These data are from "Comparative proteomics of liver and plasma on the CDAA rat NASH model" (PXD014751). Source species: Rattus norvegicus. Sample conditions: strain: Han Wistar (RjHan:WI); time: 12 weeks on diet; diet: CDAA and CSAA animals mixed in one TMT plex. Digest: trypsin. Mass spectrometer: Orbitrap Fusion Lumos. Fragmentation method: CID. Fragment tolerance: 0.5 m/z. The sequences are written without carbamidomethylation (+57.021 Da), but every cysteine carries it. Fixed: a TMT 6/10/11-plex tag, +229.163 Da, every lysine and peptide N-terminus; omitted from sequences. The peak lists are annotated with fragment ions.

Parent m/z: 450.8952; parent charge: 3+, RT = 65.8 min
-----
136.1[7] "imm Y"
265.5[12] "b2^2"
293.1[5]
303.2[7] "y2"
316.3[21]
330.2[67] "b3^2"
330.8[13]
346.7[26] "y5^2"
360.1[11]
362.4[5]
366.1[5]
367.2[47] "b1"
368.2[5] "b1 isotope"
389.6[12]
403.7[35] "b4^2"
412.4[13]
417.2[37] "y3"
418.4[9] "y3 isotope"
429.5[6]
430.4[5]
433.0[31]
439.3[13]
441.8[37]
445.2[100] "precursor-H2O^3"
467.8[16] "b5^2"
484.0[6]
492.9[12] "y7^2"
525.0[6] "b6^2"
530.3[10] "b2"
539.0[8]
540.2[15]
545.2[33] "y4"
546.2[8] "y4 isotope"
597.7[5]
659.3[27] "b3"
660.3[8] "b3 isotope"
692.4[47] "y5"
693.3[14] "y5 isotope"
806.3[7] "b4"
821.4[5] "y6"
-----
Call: HYEFQNQR
Probability correct: 99%
Molecular formula: C57[13C]4H88N17[15N]O17
Mass error: -3.1 ppm
Backbone bonds with an ion: 6 of 7
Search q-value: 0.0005
Peptide ends: one end was not made by the enzyme
Residues whose order the peaks leave open: Q7-R8